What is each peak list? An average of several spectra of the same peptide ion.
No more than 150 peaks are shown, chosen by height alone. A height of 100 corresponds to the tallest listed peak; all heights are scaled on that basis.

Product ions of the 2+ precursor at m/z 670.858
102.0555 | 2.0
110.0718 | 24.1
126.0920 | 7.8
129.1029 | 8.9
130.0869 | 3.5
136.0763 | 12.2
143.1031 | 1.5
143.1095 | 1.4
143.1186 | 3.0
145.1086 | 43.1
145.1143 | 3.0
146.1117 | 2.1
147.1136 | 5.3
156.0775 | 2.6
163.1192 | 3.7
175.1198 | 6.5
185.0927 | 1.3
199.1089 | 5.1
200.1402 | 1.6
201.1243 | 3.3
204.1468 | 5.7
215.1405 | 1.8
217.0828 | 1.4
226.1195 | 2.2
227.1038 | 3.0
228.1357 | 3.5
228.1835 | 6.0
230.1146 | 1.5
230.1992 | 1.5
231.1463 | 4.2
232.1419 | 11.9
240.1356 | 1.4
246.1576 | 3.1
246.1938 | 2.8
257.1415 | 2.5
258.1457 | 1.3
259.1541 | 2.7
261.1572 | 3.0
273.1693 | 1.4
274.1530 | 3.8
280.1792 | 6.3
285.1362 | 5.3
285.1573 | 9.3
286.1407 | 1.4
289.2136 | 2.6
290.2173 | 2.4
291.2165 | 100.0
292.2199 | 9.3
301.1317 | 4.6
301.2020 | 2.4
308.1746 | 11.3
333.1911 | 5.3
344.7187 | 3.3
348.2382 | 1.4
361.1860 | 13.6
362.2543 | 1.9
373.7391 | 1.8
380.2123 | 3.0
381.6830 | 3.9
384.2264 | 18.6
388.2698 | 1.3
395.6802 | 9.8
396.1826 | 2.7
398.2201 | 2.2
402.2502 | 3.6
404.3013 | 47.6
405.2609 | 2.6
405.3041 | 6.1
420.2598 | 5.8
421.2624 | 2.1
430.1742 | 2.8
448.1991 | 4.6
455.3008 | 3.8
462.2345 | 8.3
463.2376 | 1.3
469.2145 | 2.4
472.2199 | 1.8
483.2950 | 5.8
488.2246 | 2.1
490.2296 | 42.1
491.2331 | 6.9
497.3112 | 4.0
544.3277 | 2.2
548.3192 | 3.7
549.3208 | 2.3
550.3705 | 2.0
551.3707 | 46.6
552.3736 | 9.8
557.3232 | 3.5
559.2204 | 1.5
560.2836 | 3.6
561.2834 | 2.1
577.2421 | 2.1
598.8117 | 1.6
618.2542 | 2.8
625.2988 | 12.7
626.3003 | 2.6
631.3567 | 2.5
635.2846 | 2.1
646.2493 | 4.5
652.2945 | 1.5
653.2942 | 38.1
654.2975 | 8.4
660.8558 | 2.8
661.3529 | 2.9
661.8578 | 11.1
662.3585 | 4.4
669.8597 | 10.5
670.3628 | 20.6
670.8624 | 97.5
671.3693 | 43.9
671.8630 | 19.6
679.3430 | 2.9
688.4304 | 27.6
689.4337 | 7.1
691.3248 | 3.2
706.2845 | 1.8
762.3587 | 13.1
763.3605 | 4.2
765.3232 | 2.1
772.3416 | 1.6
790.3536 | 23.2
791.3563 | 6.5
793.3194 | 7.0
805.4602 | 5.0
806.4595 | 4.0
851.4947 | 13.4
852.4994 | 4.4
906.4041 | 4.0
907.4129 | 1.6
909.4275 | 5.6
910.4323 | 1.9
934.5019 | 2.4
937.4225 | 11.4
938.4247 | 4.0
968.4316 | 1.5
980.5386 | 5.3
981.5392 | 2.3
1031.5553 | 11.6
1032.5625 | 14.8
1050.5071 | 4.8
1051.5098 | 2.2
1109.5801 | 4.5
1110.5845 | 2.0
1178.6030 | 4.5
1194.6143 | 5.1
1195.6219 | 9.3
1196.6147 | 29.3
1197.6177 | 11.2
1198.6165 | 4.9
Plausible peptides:
1) (+144.10)-SEEYHFIK(+144.10) | 0.99
Modified residues: an iTRAQ 4-plex tag on the N-terminus and an iTRAQ 4-plex tag on K8
Elemental formula: C57[13C]6H93N13[15N]2O17
Calculated mass: 1339.7016 Da
Backbone bonds with an ion: 7 of 7
Order not shown by the fragments: none
Fragment annotation:
y(1): 291.2165
y(2): 404.3013
y(3): 551.3707
y(4): 688.4304
y(4)^2+: 344.7187
y(5): 851.4947
y(6): 980.5386
y(7): 1109.5801
b(1): 232.1419
b(2): 361.1860
b(3): 490.2296
b(4): 653.2942
b(5): 790.3536
b(5)^2+: 395.6802
b(6): 937.4225
b(6)^2+: 469.2145
b(7): 1050.5071
b(3)-H2O: 472.2199
b(4)-H2O: 635.2846
b(5)-H2O: 772.3416
a(1): 204.1468
a(2): 333.1911
a(3): 462.2345
a(4): 625.2988
a(5): 762.3587
a(6): 909.4275
prec-H2O^2+: 661.8578
prec^2+: 670.8624
internal-HF-CO: 257.1415
internal-FI: 261.1572
internal-HF: 285.1362
internal-YH: 301.1317
internal-HFI: 398.2201
internal-EYH: 430.1742
internal-YHF: 448.1991
internal-EEYH: 559.2204
internal-YHFI: 561.2834
internal-EYHF: 577.2421
immonium E: 102.0555
immonium H: 110.0718
immonium Y: 136.0763
cleaved tag: 145.1086
cleaved tag 13C: 146.1117
internal-HF 13C: 286.1407
y(1) 13C: 292.2199
b(5)^2+ 13C: 396.1826
y(2) 13C: 405.3041
a(3) 13C: 463.2376
b(3) 13C: 491.2331
y(3) 13C: 552.3736
a(4) 13C: 626.3003
b(4) 13C: 654.2975
prec-H2O^2+ 13C: 662.3585
prec^2+ 13C: 671.3693
prec^2+ 13C2: 671.8630
y(4) 13C: 689.4337
a(5) 13C: 763.3605
b(5) 13C: 791.3563
y(5) 13C: 852.4994
a(6) 13C: 910.4323
b(6) 13C: 938.4247
y(6) 13C: 981.5392
b(7) 13C: 1051.5098
y(7) 13C: 1110.5845

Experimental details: The analysed material came from Plasmodium falciparum. Fragmentation = HCD.